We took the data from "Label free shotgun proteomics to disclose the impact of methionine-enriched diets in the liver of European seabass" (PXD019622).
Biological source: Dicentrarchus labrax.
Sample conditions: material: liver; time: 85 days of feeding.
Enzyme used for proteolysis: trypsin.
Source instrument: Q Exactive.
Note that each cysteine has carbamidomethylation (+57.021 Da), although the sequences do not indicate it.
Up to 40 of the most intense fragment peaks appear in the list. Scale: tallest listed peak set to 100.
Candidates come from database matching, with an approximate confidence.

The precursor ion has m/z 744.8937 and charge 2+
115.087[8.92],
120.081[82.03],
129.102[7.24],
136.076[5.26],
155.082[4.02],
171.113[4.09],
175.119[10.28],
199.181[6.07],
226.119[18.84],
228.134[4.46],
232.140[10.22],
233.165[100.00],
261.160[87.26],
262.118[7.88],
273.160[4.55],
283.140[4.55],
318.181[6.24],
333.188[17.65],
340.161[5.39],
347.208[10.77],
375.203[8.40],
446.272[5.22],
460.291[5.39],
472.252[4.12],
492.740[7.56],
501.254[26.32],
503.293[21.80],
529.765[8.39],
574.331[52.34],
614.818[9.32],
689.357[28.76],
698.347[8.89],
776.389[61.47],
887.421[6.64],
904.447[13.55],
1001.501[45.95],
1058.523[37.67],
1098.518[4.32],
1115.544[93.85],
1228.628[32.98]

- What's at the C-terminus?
  Arginine, R.

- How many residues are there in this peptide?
  Length: 15 residues.

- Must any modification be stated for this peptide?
  Negative.

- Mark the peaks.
  175.119 y1 +R | 232.140 y2 +G | 333.188 y3 +T | 446.272 y4 +L | 503.293 y5 +G | 574.331 y6 +A | 689.357 y7 +D | 776.389 y8 +S | 904.447 y9 +Q | 1001.501 y10 +P | 501.254 y10^2 | 1058.523 y11 +G | 529.765 y11^2 | 1115.544 y12 +G | 1228.628 y13 +L | 614.818 y13^2 | 261.160 b2 +FL | 887.421 y9-NH3 | 492.740 y10-NH3^2 | 1098.518 y12-NH3 | 233.165 a2 | 155.082 int. GP | 171.113 int. LG | 226.119 int. PQ | 228.134 int. LGG | 283.140 int. GPQ | 340.161 int. GGPQ | 120.081 imm. F

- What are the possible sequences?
  FLLGGPQSDAGLTGR
Conf.: high
Lower-ranked matches: -

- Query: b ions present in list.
  b2.

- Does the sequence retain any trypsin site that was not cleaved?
  None were missed.

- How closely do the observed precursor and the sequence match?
  Expected m/z 744.8939; deviation -0.3 ppm.